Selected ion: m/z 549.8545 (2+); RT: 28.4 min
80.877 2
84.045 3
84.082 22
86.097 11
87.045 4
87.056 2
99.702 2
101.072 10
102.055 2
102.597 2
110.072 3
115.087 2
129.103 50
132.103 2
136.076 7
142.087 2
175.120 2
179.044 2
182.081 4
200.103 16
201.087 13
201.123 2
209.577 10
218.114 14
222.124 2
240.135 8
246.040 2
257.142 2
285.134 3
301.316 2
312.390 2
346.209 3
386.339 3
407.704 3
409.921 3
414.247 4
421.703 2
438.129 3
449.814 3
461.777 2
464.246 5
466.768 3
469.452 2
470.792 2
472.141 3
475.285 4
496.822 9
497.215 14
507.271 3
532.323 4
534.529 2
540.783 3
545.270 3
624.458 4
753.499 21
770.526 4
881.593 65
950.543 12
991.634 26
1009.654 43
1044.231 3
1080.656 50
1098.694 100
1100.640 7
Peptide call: KRLLLEKQA, 95%
Modified residues: none
Intensity explained: 58%
Cleavages seen: 4 of 8
From protein: 3-phosphoinositide-dependent protein kinase 1 (PDPK1, O15530)
Residues: 435-443
Taxon: Homo sapiens
Residues whose order the peaks leave open: K1-L5
Fragment assignments: 1098.694: prec, 881.593: b7, 1009.654: b8, 991.634: b8-H2O, 84.082: imm K-NH3, 753.499: b6, 200.103: y2-H2O, 218.114: y2, 201.087: y2-NH3, 86.097: imm L/I, 101.072: imm Q, 496.822: b8-NH3^2+, 624.458: b5, 346.209: y3, 84.045: imm E-H2O, 102.055: imm E

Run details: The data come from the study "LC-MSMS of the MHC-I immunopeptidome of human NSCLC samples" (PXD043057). Species: Homo sapiens. Recorded for this sample: material: lung tumor tissue; clinical group: non-small cell lung carcinoma; extract: MHC class I immunoprecipitation (W6/32), eluted peptides. Undigested sample; no protease applied. Mass spectrometer used: orbitrap.